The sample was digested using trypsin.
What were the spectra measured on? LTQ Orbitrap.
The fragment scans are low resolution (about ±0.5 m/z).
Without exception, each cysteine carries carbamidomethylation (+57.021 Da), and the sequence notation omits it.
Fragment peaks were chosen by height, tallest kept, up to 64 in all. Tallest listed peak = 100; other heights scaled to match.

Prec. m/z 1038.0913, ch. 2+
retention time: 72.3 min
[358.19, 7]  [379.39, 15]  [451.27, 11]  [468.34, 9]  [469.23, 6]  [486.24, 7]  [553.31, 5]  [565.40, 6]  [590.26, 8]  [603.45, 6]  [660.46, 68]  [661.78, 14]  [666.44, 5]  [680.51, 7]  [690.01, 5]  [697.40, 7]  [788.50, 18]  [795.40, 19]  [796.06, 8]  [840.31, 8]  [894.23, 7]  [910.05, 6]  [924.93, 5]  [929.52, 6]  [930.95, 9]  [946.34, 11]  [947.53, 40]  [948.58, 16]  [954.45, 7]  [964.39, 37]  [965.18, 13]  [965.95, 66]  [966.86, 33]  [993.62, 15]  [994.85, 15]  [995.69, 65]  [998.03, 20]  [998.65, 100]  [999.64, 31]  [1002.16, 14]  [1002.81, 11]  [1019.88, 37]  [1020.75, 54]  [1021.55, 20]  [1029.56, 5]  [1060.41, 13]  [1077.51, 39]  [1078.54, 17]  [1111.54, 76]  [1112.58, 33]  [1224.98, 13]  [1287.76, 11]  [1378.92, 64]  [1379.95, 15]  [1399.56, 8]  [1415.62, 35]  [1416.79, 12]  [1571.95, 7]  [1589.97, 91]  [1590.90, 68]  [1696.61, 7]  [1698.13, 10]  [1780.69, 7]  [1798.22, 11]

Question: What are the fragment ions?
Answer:
* 379.39 = y3 +TPR(+6)
* 660.46 = y6 +PAL
* 788.50 = y7 +Q
* 998.65 = y9 +PI
* 1111.54 = y10 +L
* 1224.98 = y11 +I
* 1378.92 = y13 +PG
* 690.01 = y13(2+)
* 1589.97 = y15 +PN
* 795.40 = y15(2+)
* 910.05 = y17(2+) +TQ
* 1002.81 = y19(2+) +GQ
* 358.19 = b4
* 486.24 = b5 +Q
* 697.40 = b7 +PN
* 964.39 = b10 +PGI
* 1077.51 = b11 +L
* 1287.76 = b13 +PI
* 1571.95 = y15-H2O
* 993.62 = y19-H2O(2+)
* 468.34 = b5-H2O
* 565.40 = b6-H2O
* 680.51 = b7-NH3
* 946.34 = b10-H2O
* 999.64 = y9 13C
* 1078.54 = b11 13C
* 1112.58 = y10 13C
* 1379.95 = y13 13C
* 1590.90 = y15 13C

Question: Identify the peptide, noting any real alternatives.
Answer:
1. AGQTQPNPGILPIQPALTPR(+6)	0.99

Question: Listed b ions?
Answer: b4, b5, b7, b10, b11 and b13.

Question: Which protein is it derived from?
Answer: AP2-associated protein kinase 1 (Aak1, Q3UHJ0), residues 372 to 391.

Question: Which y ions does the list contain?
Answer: y3, y6, y7, y9, y10, y11, y13, y15, y17 and y19.

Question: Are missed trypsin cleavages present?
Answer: No missed sites.